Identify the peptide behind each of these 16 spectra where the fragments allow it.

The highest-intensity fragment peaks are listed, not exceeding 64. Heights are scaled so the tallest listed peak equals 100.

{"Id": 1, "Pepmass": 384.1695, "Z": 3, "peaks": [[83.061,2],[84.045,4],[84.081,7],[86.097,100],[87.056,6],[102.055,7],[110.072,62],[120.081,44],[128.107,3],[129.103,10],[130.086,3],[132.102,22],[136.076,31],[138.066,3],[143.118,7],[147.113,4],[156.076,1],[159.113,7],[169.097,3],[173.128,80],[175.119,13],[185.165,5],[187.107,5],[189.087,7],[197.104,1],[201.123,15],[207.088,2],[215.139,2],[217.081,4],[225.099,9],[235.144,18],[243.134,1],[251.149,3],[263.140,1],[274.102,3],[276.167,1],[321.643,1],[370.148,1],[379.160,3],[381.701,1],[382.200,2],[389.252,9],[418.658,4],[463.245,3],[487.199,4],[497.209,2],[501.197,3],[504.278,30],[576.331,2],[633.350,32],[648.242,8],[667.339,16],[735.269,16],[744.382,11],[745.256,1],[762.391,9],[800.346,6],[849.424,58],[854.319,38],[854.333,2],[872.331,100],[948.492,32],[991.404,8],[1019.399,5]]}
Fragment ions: 86.097 [imm L/I] | 110.072 [imm H] | 120.081 [imm F] | 132.102 [y1] | 189.087 [internal-ST] | 197.104 [a2] | 207.088 [b2-H2O] | 225.099 [b2] | 321.643 [b5++] | 370.148 [b6-H2O++] | 379.160 [b6++] | 501.197 [b8-H2O++] | 854.319 [b7-H2O] | 872.331 [b7] | 991.404 [a8] | 1019.399 [b8]
Putative IDs: {"HSTC[Carbamidomethyl]RDDFL": "98%"}
Modified residues: carbamidomethylation on C4; Calculated monoisotopic mass: 1149.4873 Da

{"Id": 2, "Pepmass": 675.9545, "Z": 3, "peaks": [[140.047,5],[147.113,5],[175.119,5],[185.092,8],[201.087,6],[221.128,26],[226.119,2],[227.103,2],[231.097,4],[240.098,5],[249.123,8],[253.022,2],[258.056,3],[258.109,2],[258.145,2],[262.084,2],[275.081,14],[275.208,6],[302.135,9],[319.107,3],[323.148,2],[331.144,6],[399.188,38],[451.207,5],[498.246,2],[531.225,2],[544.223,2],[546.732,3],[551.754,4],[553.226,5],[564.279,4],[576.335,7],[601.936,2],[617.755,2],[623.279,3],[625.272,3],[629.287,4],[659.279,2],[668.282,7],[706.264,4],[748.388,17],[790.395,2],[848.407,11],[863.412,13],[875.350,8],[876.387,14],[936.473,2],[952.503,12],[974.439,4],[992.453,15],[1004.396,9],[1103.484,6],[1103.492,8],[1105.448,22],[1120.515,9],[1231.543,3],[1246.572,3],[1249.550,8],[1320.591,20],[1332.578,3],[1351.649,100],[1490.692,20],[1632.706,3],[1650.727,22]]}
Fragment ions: 147.113 [y1] | 258.056 [b2-NH3] | 275.081 [b2] | 275.208 [y2] | 302.135 [internal-ATE] | 319.107 [internal-TC[Carbamidomethyl]G] | 331.144 [internal-C[Carbamidomethyl]GL] | 551.754 [y10-H2O++] | 576.335 [y5] | 706.264 [b6] | 748.388 [y7] | 863.412 [y8] | 876.387 [y16++] | 974.439 [y9-H2O] | 992.453 [y9] | 1103.484 [y10-NH3] | 1120.515 [y10] | 1231.543 [y11-H2O] | 1249.550 [y11] | 1320.591 [y12] | 1490.692 [y14] | 1632.706 [y15-H2O] | 1650.727 [y15]
Putative IDs: {"NC[Carbamidomethyl]TC[Carbamidomethyl]GLAEQEN[Deamidated]GDATEKK": "99%"}
Modified residues: carbamidomethylation on C2, carbamidomethylation on C4 and deamidation on N11; Calculated monoisotopic mass: 2024.8415 Da

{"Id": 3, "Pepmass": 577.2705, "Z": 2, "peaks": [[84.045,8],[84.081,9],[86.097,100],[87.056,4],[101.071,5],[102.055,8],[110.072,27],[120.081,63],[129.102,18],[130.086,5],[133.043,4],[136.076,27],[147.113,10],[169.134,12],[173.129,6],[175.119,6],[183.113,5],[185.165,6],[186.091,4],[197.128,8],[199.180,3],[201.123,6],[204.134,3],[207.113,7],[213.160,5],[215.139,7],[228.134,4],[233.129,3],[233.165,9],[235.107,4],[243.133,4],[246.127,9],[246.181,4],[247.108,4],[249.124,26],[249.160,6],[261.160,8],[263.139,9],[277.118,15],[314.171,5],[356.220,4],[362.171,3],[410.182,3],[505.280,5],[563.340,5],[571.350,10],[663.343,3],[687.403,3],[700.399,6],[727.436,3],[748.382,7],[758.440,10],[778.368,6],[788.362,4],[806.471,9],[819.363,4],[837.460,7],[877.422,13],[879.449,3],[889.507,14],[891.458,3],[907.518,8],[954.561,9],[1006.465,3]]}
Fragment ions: 84.045 [imm E-H2O] | 84.081 [imm K-NH3] | 101.071 [imm Q] | 102.055 [imm E] | 120.081 [imm F] | 129.102 [y1-H2O] | 130.086 [y1-NH3] | 147.113 [y1] | 246.181 [y2] | 249.124 [a2] | 277.118 [b2] | 505.280 [y4] | 748.382 [y6] | 877.422 [y7] | 1006.465 [y8]
Putative IDs: {"FEEGWMQVK": "95%"}
Modified residues: none; Calculated monoisotopic mass: 1152.5274 Da

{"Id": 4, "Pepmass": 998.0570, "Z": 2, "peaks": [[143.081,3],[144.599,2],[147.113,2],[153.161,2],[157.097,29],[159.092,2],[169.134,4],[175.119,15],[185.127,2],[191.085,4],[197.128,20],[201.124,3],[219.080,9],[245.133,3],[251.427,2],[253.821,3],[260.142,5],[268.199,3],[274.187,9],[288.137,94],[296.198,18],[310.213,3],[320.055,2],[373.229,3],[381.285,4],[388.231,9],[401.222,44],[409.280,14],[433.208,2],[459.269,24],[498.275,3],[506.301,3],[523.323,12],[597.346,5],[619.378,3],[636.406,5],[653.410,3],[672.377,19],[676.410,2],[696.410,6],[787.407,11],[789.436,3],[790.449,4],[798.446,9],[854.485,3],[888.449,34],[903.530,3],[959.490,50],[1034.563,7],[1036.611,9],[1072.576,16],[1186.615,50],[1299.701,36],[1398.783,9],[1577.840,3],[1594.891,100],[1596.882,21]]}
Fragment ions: 157.097 [b1] | 169.134 [internal-PV-CO] | 175.119 [y1] | 185.127 [internal-LA] | 197.128 [internal-PV] | 245.133 [internal-ML] | 260.142 [a2] | 274.187 [y2] | 288.137 [b2] | 296.198 [internal-PVV] | 310.213 [internal-LPV] | 373.229 [a3] | 388.231 [y3] | 401.222 [b3] | 409.280 [internal-LPVV] | 459.269 [y4] | 498.275 [b4] | 523.323 [internal-PVVLN] | 597.346 [b5] | 636.406 [internal-PVVLNL] | 672.377 [y6] | 696.410 [b6] | 787.407 [y7] | 789.436 [y15-NH3++] | 854.485 [y16++] | 888.449 [y8] | 959.490 [y9] | 1072.576 [y10] | 1186.615 [y11] | 1299.701 [y12] | 1398.783 [y13] | 1594.891 [y15]
Putative IDs: {"[Carbamyl]-LMLPVVLNLATDNVANVR": "90%"}
Modified residues: carbamylation on the N-terminus; Calculated monoisotopic mass: 1994.0983 Da

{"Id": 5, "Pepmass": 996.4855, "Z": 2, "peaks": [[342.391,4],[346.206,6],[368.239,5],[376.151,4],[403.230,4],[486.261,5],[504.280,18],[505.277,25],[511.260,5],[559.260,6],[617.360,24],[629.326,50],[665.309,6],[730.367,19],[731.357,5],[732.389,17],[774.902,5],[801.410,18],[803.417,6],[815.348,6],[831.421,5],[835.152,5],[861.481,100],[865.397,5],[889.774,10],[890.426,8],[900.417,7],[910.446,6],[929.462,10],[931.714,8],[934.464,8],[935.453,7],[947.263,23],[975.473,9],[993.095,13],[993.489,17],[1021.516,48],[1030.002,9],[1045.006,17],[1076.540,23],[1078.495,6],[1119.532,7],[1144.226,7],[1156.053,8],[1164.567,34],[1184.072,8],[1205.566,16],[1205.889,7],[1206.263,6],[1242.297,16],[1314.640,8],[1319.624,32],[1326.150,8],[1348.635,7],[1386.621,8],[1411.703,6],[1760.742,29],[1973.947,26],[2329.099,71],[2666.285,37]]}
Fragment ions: 403.230 [y3] | 559.260 [b5] | 629.326 [y5] | 730.367 [y6] | 801.410 [y7] | 865.397 [y15-NH3++] | 929.462 [y8] | 1076.540 [y9] | 1205.566 [y10] | 1319.624 [y11]
Putative IDs: {"IMQDALNEFQATPEEVR isolated at M+1": "99%"}
Modified residues: none; Calculated monoisotopic mass: 1989.9466 Da

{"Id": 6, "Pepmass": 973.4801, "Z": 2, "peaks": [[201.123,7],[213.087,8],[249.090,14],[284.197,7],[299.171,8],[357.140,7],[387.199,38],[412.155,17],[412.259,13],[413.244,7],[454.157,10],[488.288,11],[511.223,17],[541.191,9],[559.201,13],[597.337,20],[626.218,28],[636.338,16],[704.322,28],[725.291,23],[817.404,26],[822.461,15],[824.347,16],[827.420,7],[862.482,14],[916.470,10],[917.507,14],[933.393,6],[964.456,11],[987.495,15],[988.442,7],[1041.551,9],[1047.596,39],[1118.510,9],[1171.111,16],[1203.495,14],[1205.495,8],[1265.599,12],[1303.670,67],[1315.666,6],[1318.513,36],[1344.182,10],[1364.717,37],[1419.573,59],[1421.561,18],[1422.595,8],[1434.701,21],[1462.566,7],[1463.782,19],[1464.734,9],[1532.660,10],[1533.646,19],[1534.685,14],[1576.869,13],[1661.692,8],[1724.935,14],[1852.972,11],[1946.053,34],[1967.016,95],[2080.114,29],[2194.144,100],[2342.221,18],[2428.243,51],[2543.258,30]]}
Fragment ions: 249.090 [b2] | 412.155 [b3] | 511.223 [b4] | 964.456 [prec-NH3++] | 1303.670 [y13] | 1434.701 [y14]
Putative IDs: {"TM[Oxidation]YVMPFSMGPVGSPISK isolated at M+1": "25%"}

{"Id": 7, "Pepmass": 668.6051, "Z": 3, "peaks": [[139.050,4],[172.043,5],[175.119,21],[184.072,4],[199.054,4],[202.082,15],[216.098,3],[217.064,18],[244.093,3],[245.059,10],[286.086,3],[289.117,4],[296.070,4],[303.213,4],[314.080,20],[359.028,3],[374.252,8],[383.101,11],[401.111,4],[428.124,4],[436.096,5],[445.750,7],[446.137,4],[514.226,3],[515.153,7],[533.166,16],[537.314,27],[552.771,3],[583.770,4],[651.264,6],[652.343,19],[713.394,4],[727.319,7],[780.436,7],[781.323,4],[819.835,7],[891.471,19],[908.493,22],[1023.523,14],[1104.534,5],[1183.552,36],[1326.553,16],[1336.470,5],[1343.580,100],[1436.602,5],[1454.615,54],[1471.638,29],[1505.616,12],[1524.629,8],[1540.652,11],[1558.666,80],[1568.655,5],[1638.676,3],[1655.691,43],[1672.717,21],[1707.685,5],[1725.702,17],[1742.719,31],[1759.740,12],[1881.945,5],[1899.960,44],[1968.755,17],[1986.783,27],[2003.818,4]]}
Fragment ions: 175.119 [y1] | 184.072 [internal-SN-H2O] | 202.082 [internal-SN] | 216.098 [internal-SQ] | 217.064 [a2] | 244.093 [internal-DQ] | 245.059 [b2] | 289.117 [internal-SNS] | 303.213 [y2] | 314.080 [b3-H2O] | 374.252 [y3] | 428.124 [b4-H2O] | 436.096 [internal-C[Carbamidomethyl]C[Carbamidomethyl]D] | 445.750 [y7-H2O++] | 446.137 [b4] | 515.153 [b5-H2O] | 533.166 [b5] | 537.314 [y4] | 583.770 [y9-NH3++] | 652.343 [y5] | 727.319 [y11-H2O++] | 780.436 [y6] | 891.471 [y7-NH3] | 908.493 [y7] | 1023.523 [y8] | 1183.552 [y9] | 1326.553 [y10-NH3] | 1343.580 [y10] | 1454.615 [y11-NH3] | 1471.638 [y11] | 1540.652 [y12-H2O] | 1558.666 [y12] | 1655.691 [y13-NH3] | 1672.717 [y13] | 1742.719 [y14-NH3] | 1759.740 [y14]
Putative IDs: {"C[Pyro-carbamidomethyl]TSNSQC[Carbamidomethyl]C[Carbamidomethyl]DQKDYAKR": "75%"}

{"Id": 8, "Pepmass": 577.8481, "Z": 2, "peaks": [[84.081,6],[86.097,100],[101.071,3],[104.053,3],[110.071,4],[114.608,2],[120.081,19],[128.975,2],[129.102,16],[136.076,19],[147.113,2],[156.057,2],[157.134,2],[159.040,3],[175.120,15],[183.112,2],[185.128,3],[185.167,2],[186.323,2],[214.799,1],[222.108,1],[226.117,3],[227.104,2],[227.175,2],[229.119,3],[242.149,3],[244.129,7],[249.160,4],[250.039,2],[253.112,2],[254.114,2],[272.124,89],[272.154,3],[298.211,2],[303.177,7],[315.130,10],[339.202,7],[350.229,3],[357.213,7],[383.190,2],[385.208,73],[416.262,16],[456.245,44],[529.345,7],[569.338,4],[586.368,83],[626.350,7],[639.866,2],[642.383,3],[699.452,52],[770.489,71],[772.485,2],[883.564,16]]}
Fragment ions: 86.097 [imm L/I] | 101.071 [imm Q] | 157.134 [internal-LA-CO] | 159.040 [b1] | 175.120 [y1] | 185.128 [internal-LA] | 227.175 [internal-LL] | 242.149 [internal-LQ] | 244.129 [a2] | 254.114 [b2-H2O] | 272.124 [b2] | 298.211 [internal-LLA] | 303.177 [y2] | 350.229 [y6++] | 357.213 [a3] | 385.208 [b3] | 416.262 [y3] | 456.245 [b4] | 529.345 [y4] | 586.368 [y5] | 626.350 [b6] | 699.452 [y6] | 770.489 [y7] | 883.564 [y8]
Putative IDs: {"[Carbamyl]-DLLALGILQR": "90%"}
Modified residues: carbamylation on the N-terminus; Calculated monoisotopic mass: 1153.6819 Da

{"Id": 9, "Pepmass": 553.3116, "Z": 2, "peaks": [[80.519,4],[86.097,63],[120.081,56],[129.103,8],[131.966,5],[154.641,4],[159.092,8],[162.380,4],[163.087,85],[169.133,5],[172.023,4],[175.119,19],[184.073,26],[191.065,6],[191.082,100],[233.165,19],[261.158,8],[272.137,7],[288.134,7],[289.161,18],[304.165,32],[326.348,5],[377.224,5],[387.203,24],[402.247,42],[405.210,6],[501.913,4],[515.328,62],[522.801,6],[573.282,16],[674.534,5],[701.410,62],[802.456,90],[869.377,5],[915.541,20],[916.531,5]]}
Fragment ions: 86.097 [imm L/I] | 120.081 [imm F] | 159.092 [imm W] | 163.087 [a1] | 175.119 [y1] | 191.082 [b1] | 272.137 [y2-NH3] | 288.134 [internal-TW] | 289.161 [y2] | 304.165 [b2] | 387.203 [b3-H2O] | 402.247 [y3] | 405.210 [b3] | 515.328 [y4] | 573.282 [b4-H2O] | 701.410 [y5] | 802.456 [y6] | 915.541 [y7]
Putative IDs: {"[Carbamyl]-FLTWLLNR": "90%"}
Modified residues: carbamylation on the N-terminus; Calculated monoisotopic mass: 1104.6080 Da

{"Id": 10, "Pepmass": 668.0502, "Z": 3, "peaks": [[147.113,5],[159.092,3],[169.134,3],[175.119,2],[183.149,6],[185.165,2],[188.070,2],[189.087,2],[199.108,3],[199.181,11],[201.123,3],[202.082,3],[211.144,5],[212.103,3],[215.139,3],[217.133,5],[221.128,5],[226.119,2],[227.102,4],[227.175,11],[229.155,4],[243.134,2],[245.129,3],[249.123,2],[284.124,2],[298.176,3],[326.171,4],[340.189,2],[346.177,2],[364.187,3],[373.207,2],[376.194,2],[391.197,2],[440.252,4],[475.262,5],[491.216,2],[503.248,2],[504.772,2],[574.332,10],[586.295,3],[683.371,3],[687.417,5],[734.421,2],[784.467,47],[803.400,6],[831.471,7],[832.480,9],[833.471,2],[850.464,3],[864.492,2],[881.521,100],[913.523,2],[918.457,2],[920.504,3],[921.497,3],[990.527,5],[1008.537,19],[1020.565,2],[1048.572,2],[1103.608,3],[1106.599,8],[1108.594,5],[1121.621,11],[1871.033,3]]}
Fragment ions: 175.119 [y1] | 183.149 [a2] | 199.108 [internal-TP] | 202.082 [internal-NS] | 211.144 [b2] | 227.102 [internal-PE] | 284.124 [internal-PAD] | 326.171 [internal-PEV] | 340.189 [b3] | 376.194 [y3] | 475.262 [y4] | 574.332 [y5] | 687.417 [y6] | 784.467 [y7] | 850.464 [b8] | 864.492 [y8-NH3] | 881.521 [y8] | 1020.565 [b10] | 1103.608 [b11-H2O] | 1121.621 [b11] | 1871.033 [y18-H2O]
Putative IDs: {"LPEVKPADLGTPPIVVNSR": "99%"}
Modified residues: none; Calculated monoisotopic mass: 2001.1259 Da

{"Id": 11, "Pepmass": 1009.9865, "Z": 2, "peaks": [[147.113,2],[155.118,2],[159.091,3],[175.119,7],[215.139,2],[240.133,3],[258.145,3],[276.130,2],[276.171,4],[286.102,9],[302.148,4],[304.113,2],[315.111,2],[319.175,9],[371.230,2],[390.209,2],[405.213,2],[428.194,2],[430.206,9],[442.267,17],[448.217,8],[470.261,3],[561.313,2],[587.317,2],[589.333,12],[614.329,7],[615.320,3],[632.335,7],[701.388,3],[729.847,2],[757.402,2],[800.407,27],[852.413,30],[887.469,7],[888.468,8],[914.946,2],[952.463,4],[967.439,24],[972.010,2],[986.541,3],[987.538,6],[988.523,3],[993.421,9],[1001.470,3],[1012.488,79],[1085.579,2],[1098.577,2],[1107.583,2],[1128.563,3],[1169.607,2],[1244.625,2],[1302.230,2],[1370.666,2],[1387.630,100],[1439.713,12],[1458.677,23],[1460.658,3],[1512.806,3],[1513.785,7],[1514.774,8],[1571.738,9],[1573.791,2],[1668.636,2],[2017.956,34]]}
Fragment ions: 159.091 [imm W] | 175.119 [y1] | 240.133 [internal-KE-H2O] | 258.145 [internal-KE] | 302.148 [b2-NH3] | 319.175 [b2] | 371.230 [internal-KEL] | 430.206 [b3-H2O] | 442.267 [internal-KELA] | 448.217 [b3] | 614.329 [y4] | 615.320 [b5-NH3] | 632.335 [b5] | 729.847 [y11++] | 800.407 [y5] | 914.946 [y14++] | 1001.470 [prec-NH3++] | 1012.488 [y7] | 1387.630 [y10] | 1458.677 [y11] | 1571.738 [y12]
Putative IDs: {"[Carbamyl]-FKELAPYDPDWYYIR": "85%"}
Modified residues: carbamylation on the N-terminus; Calculated monoisotopic mass: 2017.9574 Da

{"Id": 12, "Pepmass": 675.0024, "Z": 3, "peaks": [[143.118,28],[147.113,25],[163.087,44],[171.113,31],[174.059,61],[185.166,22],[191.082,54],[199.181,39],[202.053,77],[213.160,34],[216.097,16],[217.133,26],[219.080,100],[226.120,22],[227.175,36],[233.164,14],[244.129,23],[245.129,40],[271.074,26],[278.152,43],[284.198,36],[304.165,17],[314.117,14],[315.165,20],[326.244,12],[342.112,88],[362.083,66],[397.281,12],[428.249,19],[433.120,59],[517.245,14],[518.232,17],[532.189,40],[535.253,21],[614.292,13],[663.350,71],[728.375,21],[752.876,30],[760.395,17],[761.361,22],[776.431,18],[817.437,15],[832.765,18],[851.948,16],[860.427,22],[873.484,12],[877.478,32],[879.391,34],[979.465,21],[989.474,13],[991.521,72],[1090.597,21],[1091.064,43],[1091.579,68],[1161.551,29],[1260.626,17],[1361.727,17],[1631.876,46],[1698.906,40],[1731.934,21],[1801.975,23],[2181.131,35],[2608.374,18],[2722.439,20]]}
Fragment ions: 147.113 [y1] | 163.087 [a1] | 191.082 [b1] | 304.165 [b2] | 614.292 [y6] | 752.876 [y14++] | 761.361 [y7] | 860.427 [y8] | 989.474 [y9] | 1161.551 [y11] | 1260.626 [y12]
Putative IDs: {"[Carbamyl]-FLSQPFVTAEVFTGHDGK": "40%"}

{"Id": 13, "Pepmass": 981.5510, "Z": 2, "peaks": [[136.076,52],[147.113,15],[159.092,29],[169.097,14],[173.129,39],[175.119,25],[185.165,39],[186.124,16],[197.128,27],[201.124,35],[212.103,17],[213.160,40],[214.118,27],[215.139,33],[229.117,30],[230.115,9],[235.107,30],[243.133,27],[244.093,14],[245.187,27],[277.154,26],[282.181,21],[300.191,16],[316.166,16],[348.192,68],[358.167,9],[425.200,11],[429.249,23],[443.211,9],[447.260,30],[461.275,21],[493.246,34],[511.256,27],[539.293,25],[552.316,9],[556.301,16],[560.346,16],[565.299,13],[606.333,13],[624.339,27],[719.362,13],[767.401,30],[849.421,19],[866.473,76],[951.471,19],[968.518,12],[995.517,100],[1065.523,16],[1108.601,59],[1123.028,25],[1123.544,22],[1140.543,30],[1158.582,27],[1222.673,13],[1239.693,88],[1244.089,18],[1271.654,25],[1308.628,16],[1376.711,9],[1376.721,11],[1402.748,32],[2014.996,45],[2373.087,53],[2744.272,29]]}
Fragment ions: 136.076 [imm Y] | 185.165 [a2] | 213.160 [b2] | 245.187 [y2] | 282.181 [b3-H2O] | 300.191 [b3] | 348.192 [internal-SFL] | 429.249 [b4-H2O] | 447.260 [b4] | 511.256 [internal-SFLY] | 539.293 [internal-PAQNK] | 560.346 [b5] | 866.473 [y15-H2O++] | 1222.673 [y11-NH3] | 1239.693 [y11] | 1376.721 [b12] | 1402.748 [y12]
Putative IDs: {"LVSFLYPAQNKDLVEIL": "90%"}
Modified residues: none; Calculated monoisotopic mass: 1961.0874 Da

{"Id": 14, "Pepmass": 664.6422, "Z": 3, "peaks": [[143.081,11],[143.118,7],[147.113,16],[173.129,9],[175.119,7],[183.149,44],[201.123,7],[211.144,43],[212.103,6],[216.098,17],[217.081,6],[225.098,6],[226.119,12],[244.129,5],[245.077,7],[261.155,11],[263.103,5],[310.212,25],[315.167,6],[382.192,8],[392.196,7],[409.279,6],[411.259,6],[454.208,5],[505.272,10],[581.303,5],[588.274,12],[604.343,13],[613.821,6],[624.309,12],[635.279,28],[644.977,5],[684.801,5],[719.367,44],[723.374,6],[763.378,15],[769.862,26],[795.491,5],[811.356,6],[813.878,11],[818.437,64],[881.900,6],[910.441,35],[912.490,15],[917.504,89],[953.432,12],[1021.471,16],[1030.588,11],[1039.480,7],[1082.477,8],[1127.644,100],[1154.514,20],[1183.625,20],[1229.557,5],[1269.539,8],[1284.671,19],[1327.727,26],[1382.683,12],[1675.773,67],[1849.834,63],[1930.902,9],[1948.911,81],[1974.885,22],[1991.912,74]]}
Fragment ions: 143.081 [b1] | 147.113 [y1] | 212.103 [b2-H2O] | 244.129 [y2-NH3] | 261.155 [y2] | 382.192 [y6++] | 392.196 [y3] | 454.208 [b4] | 588.274 [y15+++] | 624.309 [b6] | 635.279 [y5] | 684.801 [y11++] | 723.374 [b7] | 763.378 [y6] | 769.862 [y13++] | 881.900 [y15++] | 910.441 [y7] | 953.432 [b9] | 1021.471 [y8-H2O] | 1039.480 [y8] | 1082.477 [b10] | 1154.514 [y9] | 1229.557 [b11] | 1269.539 [y10] | 1675.773 [y14] | 1849.834 [y16] | 1991.912 [prec]
Putative IDs: {"[Carbamyl]-VSSHGLVDDEFKNEMNK": "85%"}
Modified residues: carbamylation on the N-terminus; Calculated monoisotopic mass: 1990.9055 Da

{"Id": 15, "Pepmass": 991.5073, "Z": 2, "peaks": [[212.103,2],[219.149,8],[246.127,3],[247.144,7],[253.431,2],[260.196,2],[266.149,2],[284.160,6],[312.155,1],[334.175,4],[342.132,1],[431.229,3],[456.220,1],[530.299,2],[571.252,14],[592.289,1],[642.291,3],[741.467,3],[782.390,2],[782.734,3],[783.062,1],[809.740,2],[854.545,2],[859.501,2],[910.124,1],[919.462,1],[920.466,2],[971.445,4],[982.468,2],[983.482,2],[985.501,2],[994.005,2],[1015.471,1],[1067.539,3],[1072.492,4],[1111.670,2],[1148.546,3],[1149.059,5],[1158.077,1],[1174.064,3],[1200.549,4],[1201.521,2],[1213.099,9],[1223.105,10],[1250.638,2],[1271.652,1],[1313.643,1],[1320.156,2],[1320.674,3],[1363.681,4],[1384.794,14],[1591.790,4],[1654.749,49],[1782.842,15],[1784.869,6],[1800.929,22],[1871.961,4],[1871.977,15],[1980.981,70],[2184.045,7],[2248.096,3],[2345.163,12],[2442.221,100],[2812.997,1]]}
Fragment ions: 592.289 [y5] | 1015.471 [y8] | 1072.492 [y9] | 1200.549 [y10] | 1313.643 [y11] | 1654.749 [y14] | 1782.842 [y15] | 1980.981 [prec]
Putative IDs: {"VVKPEDIQGFFESMQAR isolated at M+1": "65%"}

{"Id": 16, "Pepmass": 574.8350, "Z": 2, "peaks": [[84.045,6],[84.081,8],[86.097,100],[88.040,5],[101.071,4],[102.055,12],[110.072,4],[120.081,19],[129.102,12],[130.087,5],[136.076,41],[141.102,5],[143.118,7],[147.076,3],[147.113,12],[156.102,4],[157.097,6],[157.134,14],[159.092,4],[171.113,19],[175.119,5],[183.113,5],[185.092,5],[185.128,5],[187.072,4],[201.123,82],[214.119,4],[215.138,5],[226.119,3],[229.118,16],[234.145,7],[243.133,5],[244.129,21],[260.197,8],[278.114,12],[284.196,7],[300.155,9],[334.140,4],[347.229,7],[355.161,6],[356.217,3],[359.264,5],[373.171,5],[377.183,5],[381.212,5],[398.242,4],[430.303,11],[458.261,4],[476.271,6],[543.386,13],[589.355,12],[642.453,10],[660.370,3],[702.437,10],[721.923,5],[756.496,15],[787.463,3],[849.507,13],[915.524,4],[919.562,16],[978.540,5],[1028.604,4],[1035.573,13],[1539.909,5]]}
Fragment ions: 84.081 [imm K-NH3] | 86.097 [imm L/I] | 88.040 [a1] | 129.102 [y1-H2O] | 130.087 [y1-NH3] | 136.076 [imm Y] | 147.113 [y1] | 157.134 [internal-IA-CO] | 185.128 [internal-IA] | 201.123 [a2] | 214.119 [internal-NV] | 229.118 [b2] | 260.197 [y2] | 278.114 [internal-YN] | 284.196 [internal-VIA] | 359.264 [y3] | 377.183 [internal-YNV] | 398.242 [internal-NVIA] | 430.303 [y4] | 543.386 [y5] | 642.453 [y6] | 756.496 [y7] | 919.562 [y8]
Putative IDs: {"DIYNVIAVIK isolated at M+1": "90%"}
Modified residues: none; Calculated monoisotopic mass: 1146.6649 Da
Probable second peptide in the scan: LGEFLLELSK (2+, m/z 574.83): 171.113 [b2] | 234.145 [y2] | 300.155 [b3] | 347.229 [y3] | 476.271 [y4] | 589.355 [y5] | 702.437 [y6] | 849.507 [y7] | 915.524 [b8] | 1035.573 [y9]

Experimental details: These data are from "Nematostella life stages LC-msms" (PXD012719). organism=Nematostella vectensis. Protein digestion was performed with trypsin. The instrument in this experiment was Q Exactive. Note that fragments of known charge are reported as if singly charged.